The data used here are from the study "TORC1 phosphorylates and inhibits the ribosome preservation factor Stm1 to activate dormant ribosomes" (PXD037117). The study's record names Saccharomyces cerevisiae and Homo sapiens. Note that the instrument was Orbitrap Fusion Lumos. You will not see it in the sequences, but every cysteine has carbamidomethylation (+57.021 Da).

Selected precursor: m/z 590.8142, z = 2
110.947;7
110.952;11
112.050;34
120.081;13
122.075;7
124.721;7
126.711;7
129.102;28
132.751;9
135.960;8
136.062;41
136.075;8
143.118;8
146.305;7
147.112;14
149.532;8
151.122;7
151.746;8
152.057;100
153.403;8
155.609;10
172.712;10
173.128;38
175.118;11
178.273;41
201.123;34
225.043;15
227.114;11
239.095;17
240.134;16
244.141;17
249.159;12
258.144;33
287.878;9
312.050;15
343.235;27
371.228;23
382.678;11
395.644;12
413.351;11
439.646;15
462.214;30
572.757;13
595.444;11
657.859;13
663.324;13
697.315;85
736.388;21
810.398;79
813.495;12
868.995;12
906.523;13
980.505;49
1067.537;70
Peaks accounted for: 175.12 y1, 697.32 y5, 810.40 y6, 1067.54 y8, 371.23 b3, 343.24 a3
Sequence: LKELS[+79.9663]QRAR
Estimated confidence: 98%
PTMs: phosphorylation on S5 | Precursor error: +1.1 ppm | Backbone bonds with an ion: 4 of 8 | Order taken from the database: K2-E3, S5-A8